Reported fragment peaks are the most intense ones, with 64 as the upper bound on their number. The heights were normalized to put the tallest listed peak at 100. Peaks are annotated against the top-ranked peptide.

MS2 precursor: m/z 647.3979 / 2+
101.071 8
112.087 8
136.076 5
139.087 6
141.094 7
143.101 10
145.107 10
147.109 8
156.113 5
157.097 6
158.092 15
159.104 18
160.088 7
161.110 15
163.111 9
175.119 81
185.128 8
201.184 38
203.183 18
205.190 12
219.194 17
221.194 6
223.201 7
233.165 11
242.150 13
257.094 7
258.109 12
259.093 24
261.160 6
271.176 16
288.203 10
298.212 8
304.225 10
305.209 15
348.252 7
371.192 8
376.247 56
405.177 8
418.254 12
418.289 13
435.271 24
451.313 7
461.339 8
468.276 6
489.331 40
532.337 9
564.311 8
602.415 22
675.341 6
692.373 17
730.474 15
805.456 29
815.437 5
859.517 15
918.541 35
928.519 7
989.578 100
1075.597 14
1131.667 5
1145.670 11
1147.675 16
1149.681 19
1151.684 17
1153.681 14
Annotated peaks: 101.071 = Q immonium, 112.087 = R-NH3 immonium, 158.092 = y1-NH3, 175.119 = y1, 233.165 = FL-CO internal, 242.150 = LQ internal, 258.109 = QE internal, 261.160 = FL internal, 271.176 = y2-NH3, 288.203 = y2, 348.252 = a1, 371.192 = LQE internal, 376.247 = b1, 405.177 = QEF internal, 435.271 = y3, 461.339 = a2, 489.331 = b2, 564.311 = y4, 602.415 = b3, 675.341 = y5-NH3, 692.373 = y5, 730.474 = b4, 805.456 = y6, 859.517 = b5, 918.541 = y7
Interpretation: [iTRAQ8plex]-ALLQEFLR
Estimated probability: 99%
Formula: C53[13C]7H100N15[15N]O15
Precursor neutral mass: 1292.781 Da
Order not shown by the fragments: none

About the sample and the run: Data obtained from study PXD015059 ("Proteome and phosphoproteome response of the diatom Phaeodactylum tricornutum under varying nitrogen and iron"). Sample organism: Phaeodactylum tricornutum. Protein cleavage by trypsin. Instrument for these spectra: LTQ Orbitrap Velos.